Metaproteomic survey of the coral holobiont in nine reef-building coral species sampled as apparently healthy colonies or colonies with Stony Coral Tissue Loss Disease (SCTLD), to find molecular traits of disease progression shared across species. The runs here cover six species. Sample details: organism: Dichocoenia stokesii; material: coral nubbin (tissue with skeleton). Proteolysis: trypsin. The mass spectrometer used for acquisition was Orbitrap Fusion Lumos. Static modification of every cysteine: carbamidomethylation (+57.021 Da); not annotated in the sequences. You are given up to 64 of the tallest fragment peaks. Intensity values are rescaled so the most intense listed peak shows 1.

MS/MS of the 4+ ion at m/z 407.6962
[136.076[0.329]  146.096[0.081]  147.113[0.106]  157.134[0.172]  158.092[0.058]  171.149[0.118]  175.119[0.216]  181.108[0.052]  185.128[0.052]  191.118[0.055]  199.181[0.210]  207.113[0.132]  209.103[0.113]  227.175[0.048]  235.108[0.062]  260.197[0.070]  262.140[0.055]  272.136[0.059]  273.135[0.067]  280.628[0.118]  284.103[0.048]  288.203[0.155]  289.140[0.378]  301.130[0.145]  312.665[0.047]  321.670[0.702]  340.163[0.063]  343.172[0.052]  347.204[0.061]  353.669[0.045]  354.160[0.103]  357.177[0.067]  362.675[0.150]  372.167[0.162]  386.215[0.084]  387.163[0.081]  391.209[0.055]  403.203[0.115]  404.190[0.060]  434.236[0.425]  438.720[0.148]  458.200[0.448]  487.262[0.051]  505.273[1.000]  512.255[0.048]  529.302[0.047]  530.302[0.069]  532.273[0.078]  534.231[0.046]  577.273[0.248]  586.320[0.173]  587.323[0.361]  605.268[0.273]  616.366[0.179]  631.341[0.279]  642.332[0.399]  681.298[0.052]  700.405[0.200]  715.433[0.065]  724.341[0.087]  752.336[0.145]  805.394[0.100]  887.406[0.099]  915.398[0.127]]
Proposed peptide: ADRN(+0.98)FFAYHASTAR, firm, 99%
Chemical formula: C72H102N22O22
Matched intensity: 59%
Neutral mass: 1626.756 Da
Residues the ladder does not order: A1-R3, T12-A13
Marked peaks:
136.076,Imm-Y
158.092,y1-NH3
175.119,y1
181.108,int HA-CO
207.113,int AY-CO
209.103,int HA
235.108,int AY
272.136,int DR
273.135,int YH-CO
301.130,int YH
312.665,y6-H2O++
321.670,y6++
343.172,b3
347.204,y3
372.167,int AYH
387.163,int DRN(+0.98)
403.203,y7++
434.236,y4
438.720,y8++
458.200,b4
487.262,y5-H2O
505.273,y5
512.255,y9++
534.231,int DRN(+0.98)F
577.273,y10-NH3++
605.268,b5
642.332,y6
724.341,a6
752.336,b6
805.394,y7